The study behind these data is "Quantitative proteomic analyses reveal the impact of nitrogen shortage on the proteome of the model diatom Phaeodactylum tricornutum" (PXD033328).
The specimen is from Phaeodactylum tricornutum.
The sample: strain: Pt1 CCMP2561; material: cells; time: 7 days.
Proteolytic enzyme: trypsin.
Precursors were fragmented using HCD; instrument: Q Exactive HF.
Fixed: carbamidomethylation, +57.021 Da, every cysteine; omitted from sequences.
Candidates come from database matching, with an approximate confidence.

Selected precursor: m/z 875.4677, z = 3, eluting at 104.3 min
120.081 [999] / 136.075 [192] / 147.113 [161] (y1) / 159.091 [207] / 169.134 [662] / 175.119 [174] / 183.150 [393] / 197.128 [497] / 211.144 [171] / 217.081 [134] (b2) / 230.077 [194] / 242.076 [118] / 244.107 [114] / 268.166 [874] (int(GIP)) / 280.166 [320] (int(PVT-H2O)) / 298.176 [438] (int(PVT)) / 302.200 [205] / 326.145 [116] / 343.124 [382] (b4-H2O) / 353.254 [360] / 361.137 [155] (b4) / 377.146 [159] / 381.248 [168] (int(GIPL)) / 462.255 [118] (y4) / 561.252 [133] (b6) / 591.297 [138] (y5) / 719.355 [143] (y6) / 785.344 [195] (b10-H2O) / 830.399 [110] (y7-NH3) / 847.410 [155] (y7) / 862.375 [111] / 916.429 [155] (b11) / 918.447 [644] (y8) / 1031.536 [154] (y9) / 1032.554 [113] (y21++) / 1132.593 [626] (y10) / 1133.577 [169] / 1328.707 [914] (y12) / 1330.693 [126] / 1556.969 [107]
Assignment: DTSGVTAGGGIPLGLPVTLAQQEDSLK (firm, 99%)
Modifications: none
Monoisotopic mass: 2623.3705 Da
Precursor mass error: +4.1 ppm
Bonds covered: 13 of 26
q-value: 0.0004
Source protein: Uncharacterized protein (PHATRDRAFT_48972, B7G927)
Location: 286-312
Measured neutral mass: 2623.381 Da